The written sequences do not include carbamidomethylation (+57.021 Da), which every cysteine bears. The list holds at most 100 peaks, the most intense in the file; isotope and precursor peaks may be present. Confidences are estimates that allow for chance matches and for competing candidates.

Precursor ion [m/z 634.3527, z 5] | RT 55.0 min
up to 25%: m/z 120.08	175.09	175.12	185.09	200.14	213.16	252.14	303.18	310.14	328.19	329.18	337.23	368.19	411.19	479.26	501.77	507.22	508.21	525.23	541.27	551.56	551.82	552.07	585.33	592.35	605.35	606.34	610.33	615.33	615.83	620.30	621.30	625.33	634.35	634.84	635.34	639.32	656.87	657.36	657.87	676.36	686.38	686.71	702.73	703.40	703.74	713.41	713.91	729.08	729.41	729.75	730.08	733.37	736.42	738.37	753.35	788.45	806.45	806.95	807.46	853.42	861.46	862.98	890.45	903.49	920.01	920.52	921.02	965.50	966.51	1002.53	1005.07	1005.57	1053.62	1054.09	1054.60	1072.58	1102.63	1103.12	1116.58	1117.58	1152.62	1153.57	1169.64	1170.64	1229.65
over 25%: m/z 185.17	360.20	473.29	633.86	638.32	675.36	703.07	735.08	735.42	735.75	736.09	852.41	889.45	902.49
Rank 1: VIDPPDTNLPPGINLWLGQRNQKHGLFK
How sure: 0.90
Precursor mass error: +7.3 ppm; Share of listed intensity explained: 52%; Protein match: Protein kinase C-binding protein NELL1 (NELL1, Q92832)
Peak assignments:
120.08  immonium F
185.17  a2
213.16  b2
252.14  int. PPG
310.14  int. DPP
328.19  b3
411.19  int. PPDT
479.26  int. PPGIN
525.23  int. PPDTN
541.27  int. PDTNL
592.35  int. PPGINL
638.32  int. PPDTNL
639.32  int. PPDTNL 13C
656.87  y11^2
702.73  y18^3
703.07  y18^3 13C
703.40  y18^3 13C2
703.74  y18^3 13C3
713.41  y12^2
713.91  y12^2 13C
735.08  y19^3
735.42  y19^3 13C
735.75  y19^3 13C2
736.09  y19^3 13C3
738.37  b7
806.45  y13^2
806.95  y13^2 13C
807.46  y13^2 13C2
852.41  b8
853.42  b8 13C
862.98  y14^2
920.01  y15^2
920.52  y15^2 13C
921.02  y15^2 13C2
965.50  b9
966.51  b9 13C
1005.07  y17^2
1005.57  y17^2 13C

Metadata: The sample analysed here came from Homo sapiens. Digest: trypsin. Fragmentation was done with HCD.